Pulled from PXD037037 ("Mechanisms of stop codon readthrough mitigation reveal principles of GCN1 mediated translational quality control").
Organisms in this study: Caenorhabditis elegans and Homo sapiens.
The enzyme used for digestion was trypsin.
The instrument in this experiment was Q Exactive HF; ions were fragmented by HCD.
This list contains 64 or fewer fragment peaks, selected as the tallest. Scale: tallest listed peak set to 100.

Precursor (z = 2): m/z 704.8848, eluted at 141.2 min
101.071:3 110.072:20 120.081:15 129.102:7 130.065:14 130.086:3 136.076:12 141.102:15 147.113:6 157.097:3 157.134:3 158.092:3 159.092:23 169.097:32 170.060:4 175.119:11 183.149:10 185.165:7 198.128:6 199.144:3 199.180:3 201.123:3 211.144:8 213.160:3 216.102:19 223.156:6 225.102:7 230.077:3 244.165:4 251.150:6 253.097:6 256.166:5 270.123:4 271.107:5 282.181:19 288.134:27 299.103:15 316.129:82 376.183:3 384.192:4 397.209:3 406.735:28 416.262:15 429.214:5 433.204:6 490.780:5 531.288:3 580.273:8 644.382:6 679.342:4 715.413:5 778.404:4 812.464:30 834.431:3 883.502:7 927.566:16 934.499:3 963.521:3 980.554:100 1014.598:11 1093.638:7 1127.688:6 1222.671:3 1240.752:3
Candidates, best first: {"WEIPAPALDQIR": "high, 99%"}
Molecular formula: C65H101N17O18
Error: +2.8 ppm
Share of listed intensity explained: 62%
Cleavages seen: 9 of 11
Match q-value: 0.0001
Source protein: carnitine O-palmitoyltransferase (cpt-1, Q9U2F2)
Residues: 520-531
Protein's organism: Caenorhabditis elegans
Neutral mass: 1407.755 Da
Residues whose order the peaks leave open: A7-L8, Q10-I11
Fragment matches:
175.119: y1
416.262: y3
531.288: y4
715.413: y6
812.464: y7
406.735: y7^2+
883.502: y8
980.554: y9
490.780: y9^2+
1093.638: y10
1222.671: y11
316.129: b2
429.214: b3
158.092: y1-17
963.521: y9-17
288.134: a2
141.102: int PA-28
169.097: int PA
183.149: int IP-28
211.144: int IP
282.181: int IPA
397.209: int PALD
101.071: imm Q
159.092: imm W